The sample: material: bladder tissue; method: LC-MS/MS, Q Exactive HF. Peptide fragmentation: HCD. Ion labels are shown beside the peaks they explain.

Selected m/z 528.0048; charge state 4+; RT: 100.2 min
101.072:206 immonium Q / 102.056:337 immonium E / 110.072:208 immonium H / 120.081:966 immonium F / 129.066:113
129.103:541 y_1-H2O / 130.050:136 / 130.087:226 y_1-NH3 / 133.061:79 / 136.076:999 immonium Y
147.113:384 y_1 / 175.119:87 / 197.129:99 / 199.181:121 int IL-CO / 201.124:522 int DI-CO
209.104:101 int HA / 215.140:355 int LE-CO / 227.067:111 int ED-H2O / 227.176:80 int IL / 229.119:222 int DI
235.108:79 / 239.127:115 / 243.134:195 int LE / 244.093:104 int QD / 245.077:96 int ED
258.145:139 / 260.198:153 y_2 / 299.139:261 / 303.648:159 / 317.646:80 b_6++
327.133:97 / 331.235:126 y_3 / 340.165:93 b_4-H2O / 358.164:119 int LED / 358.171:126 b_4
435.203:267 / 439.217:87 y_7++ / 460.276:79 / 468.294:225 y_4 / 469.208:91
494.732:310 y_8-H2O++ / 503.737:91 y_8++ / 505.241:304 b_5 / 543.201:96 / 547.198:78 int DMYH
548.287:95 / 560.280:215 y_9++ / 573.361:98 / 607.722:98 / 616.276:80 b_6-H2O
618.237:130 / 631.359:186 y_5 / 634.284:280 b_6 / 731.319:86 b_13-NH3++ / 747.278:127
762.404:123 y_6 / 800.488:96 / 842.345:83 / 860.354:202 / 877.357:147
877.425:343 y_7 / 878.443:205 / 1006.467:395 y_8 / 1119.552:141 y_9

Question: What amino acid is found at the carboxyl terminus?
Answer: It is lysine (K).

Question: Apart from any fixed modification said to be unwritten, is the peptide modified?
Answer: No modification to report.

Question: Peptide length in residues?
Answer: 18 amino acid residues.

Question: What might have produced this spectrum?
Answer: GGKDFEQDILEDMYHAIK (0.99)